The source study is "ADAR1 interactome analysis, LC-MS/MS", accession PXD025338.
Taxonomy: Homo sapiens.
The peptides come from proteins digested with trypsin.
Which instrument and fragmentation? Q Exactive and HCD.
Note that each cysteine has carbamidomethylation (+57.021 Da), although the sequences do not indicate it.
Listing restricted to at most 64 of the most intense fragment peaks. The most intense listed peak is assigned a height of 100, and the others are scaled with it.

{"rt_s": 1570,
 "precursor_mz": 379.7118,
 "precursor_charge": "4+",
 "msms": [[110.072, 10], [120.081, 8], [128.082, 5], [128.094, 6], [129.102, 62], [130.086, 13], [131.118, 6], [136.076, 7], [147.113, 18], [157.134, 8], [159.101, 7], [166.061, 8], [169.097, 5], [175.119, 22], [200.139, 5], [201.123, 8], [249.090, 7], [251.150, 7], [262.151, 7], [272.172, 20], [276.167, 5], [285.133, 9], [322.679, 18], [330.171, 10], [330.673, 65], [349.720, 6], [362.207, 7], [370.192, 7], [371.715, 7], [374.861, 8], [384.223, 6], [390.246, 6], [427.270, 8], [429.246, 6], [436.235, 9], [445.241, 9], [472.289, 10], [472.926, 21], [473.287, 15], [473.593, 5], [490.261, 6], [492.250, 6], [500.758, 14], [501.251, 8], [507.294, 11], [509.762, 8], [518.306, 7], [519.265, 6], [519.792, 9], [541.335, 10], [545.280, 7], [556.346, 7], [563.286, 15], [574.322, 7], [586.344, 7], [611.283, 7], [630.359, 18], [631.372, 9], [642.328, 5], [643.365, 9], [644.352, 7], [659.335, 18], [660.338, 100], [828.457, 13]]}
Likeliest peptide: AKVGAAEEELQKSR
Reliability: 0.90
PTMs: none | Chemical formula: C63H110N20O23 | Calculated monoisotopic mass: 1514.8053 Da | Precursor mass error: +8.4 ppm | Intensity explained: 15% | Cleavages seen: 8 of 13 | Protein's organism: Homo sapiens | Neutral mass: 1514.818 Da | Order taken from the database: A1-K2, V3-A5, E8-L10
Peak identities:
* 175.12 = y1
* 200.14 = b2
* 262.15 = y2
* 371.72 = y6-H2O++
* 390.25 = y3
* 427.27 = b5
* 436.24 = y7-H2O++
* 445.24 = y7++
* 500.76 = y8-H2O++
* 501.25 = y8-NH3++
* 509.76 = y8++
* 518.31 = y4
* 545.28 = y9++